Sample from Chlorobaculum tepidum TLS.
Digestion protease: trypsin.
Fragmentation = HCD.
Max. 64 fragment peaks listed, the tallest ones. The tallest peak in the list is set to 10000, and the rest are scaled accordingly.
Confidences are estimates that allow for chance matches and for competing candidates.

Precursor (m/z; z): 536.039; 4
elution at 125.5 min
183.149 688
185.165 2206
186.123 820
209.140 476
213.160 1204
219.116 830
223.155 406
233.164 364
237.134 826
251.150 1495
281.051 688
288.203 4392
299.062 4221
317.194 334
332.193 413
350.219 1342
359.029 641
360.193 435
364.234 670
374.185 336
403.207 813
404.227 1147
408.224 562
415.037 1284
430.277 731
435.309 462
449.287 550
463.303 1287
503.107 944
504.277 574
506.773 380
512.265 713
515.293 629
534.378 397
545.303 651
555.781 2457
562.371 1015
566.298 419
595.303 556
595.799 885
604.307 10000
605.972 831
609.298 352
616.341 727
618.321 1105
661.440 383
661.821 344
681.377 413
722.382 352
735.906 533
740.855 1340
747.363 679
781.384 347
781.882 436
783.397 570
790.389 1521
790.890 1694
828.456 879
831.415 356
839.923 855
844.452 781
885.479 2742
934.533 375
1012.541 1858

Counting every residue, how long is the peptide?
19 amino acid residues.

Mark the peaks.
404.227 [y6(2+)], 512.265 [y8(2+) +TD], 555.781 [y9(2+) +S], 604.307 [y10(2+) +P], 403.207 [y10(3+)], 661.821 [y11(2+) +D], 740.855 [y13(2+) +GT], 790.389 [y14(2+) +V], 839.923 [y15(2+) +V], 605.972 [y16(3+) +H], 213.160 [b2 +VL], 463.303 [b4 +LH], 562.371 [b5 +V], 661.440 [b6 +V], 934.533 [b9 +GTD], 595.303 [y10-H2O(2+)], 595.799 [y10-NH3(2+)], 781.384 [y14-H2O(2+)], 781.882 [y14-NH3(2+)], 831.415 [y15-NH3(2+)], 185.165 [a2], 435.309 [a4], 534.378 [a5], 209.140 [int. HV-CO], 223.155 [int. LH-CO], 237.134 [int. HV], 251.150 [int. LH], 350.219 [int. LHV], 364.234 [int. LLH], 449.287 [int. LHVV], 790.890 [y14(2+) isotope]

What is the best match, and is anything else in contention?
VLLHVVGTDPSTDREIFSR - 99%
Looks chimeric with: M(ox)VLVHPADIADIAAR (3+, m/z 536.62): 317.194 [y3], 360.193 [b3], 430.277 [y4], 545.303 [y5], 616.341 [y6], 844.452 [y8], 1012.541 [y10]